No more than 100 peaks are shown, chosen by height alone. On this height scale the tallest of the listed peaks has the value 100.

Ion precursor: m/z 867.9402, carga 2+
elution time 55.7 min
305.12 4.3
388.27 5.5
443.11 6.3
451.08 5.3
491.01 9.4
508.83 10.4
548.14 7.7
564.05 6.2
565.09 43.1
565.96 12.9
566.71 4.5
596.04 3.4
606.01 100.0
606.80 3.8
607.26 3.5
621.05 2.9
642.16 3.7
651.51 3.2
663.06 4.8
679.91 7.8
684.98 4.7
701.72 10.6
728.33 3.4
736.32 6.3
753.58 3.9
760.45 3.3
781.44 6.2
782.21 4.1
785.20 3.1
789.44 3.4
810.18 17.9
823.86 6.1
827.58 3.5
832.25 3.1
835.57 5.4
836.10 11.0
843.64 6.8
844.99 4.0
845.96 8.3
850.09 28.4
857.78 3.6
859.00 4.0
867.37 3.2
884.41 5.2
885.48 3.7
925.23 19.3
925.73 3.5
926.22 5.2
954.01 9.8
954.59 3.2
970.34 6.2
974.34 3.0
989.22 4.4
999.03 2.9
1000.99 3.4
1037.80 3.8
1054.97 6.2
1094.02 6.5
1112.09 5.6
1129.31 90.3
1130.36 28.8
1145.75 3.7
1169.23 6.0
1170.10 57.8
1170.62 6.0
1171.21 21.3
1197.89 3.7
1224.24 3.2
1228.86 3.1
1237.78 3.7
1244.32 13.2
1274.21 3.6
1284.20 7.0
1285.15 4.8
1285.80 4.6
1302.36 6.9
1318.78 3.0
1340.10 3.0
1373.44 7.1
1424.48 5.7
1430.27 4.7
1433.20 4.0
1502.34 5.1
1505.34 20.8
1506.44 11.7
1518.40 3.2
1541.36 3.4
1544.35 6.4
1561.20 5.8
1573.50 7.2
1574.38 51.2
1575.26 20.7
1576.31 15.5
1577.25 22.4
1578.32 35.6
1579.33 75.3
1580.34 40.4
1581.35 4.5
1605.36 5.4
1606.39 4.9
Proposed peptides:
- (tmtpro)-GEN(deam)GFGSTDNK(tmtpro) (98%)
PTMs: a TMTpro tag on the N-terminus, deamidation on N3 and a TMTpro tag on K11
Elemental formula: C61[13C]14H117N15[15N]4O27
Explained intensity: 39%
Bonds covered: 7 of 10
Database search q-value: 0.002
From protein: dUTP diphosphatase (22.1, B6V2T0)
Location: 155-165
Order not fixed by the main ion series: G6-D9
Ion assignments:
| m/z | ion |
|---|---|
| 451.08 | y1 |
| 491.01 | b2 |
| 548.14 | y2-NH3 |
| 565.09 | y2 |
| 565.96 | y2 iso1 |
| 606.01 | b3 |
| 663.06 | b4 |
| 810.18 | b5 |
| 850.09 | b6-NH3 |
| 925.23 | y6 |
| 1129.31 | y8 |
| 1130.36 | y8 iso1 |
| 1170.10 | b9 |
| 1244.32 | y9 |
| 1373.44 | y10 |

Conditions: Organism of origin: Bacillus phage SPO1. The study asks which proteins in Bacillus phage SPO1-infected cell lysate bind the bacterial immune signal 3′3′-cGAMP, as part of discovering the anti-CBASS protein Acb4. Lysates were incubated with buffer, 3′3′-cGAMP or 3′3′-cGG, heated across a temperature gradient, and the soluble proteins were compared by TMT-multiplexed proteome integral solubility alteration (PISA) proteomics. Sample conditions: material: phage-infected cell lysate; extract: soluble protein after heat treatment (PISA); multiplexed conditions: buffer control, 3′3′-cGAMP 200 µM, 3′3′-cGG 200 µM; heat gradient 48–58 °C. Protease used: trypsin. Spectra were recorded on Orbitrap Eclipse using CID fragmentation. Fragment masses are of low resolution, good to about 0.5 m/z.